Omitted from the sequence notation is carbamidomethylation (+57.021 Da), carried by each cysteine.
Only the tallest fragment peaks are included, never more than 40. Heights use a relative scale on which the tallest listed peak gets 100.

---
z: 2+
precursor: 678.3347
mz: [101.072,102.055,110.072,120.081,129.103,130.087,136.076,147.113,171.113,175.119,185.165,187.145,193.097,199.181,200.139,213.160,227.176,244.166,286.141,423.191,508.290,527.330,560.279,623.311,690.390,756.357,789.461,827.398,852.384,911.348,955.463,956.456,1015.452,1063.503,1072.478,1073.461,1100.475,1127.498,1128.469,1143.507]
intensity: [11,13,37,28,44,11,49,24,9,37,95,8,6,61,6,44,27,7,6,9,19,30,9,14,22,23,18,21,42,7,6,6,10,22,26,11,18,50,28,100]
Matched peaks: y1 +R = 175.119, y4 +FSV = 508.290, y5 +D = 623.311, y7 +ND = 852.384, y8 +Y = 1015.452, y9 +G = 1072.478, y10 +A = 1143.507, b2 +LV = 213.160, a2 = 185.165, int. VA = 171.113, F immonium = 120.081, Y immonium = 136.076
Peptide matches:
  LVAGYNDDFSVR | 0.99
PTMs: none; Elemental formula: C60H90N16O20; Explained intensity: 47%; Bond coverage: 7 of 11; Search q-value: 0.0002; Taxon: Trypanosoma brucei; Measured neutral mass: 1354.655 Da; Stretches of unproven order: L1-V2, N6-D7, F9-V11

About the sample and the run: The sample was taken from Trypanosoma brucei. The sample: material: cells; time: bloodstream form. The proteins underwent trypsin digestion. Mass spectrometer: Q Exactive. Multiply charged fragments may be listed at their singly charged m/z, since the data were charge-deconvoluted.